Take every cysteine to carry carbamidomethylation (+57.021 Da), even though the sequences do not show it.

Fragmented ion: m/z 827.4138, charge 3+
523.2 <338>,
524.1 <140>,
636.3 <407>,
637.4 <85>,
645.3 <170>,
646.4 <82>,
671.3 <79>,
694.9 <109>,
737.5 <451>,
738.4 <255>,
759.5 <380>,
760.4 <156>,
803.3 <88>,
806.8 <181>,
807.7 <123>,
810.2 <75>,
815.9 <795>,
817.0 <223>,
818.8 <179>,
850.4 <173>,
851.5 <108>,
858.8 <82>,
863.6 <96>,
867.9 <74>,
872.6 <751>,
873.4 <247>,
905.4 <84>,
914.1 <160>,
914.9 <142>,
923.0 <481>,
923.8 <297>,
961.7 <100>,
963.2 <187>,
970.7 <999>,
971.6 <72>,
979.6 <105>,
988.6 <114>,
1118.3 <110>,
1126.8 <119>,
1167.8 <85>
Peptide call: DIEEAISEMDRVELLTIDNFK
P(correct): 0.99
Mods: none
Calculated mass: 2479.2152 Da
Precursor mass error: +1.8 ppm
Matched intensity: 75%
Bonds covered: 10 of 20
Source protein: Glutamyl-tRNA reductase (hemA, A0AAC9QUW7)
Position in protein: 277-297
Organism: Eubacterium limosum
Neutral mass: 2479.220 Da
Annotation: {"y4": 523.2, "y5": 636.3, "y6": 737.5, "y7": 850.4, "y15^2+": 905.4, "y19^2+": 1126.8, "b6": 671.3, "b11^2+": 645.3, "b12^2+": 694.9, "b13^2+": 759.5, "b14^2+": 815.9, "b15^2+": 872.6, "b16^2+": 923.0, "b17^2+": 979.6, "b20^2+": 1167.8, "y17-18^2+": 988.6, "b14-18^2+": 806.8, "b15-18^2+": 863.6, "b16-18^2+": 914.1, "b17-18^2+": 970.7, "y4 13C": 524.1, "y5 13C": 637.4, "y6 13C": 738.4, "y7 13C": 851.5}

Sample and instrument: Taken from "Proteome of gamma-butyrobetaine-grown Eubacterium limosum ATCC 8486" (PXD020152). organism=Eubacterium limosum. Experimental condition: strain: ATCC 8486; genome: CP019962.1; material: cells; treatment: gamma-butyrobetaine as growth substrate; dose: 50 mM; medium: defined anaerobic low salt medium. The digest was prepared with trypsin. Acquisition was done on Orbitrap Fusion. Low-resolution MS/MS; allow 0.5 m/z on fragment masses.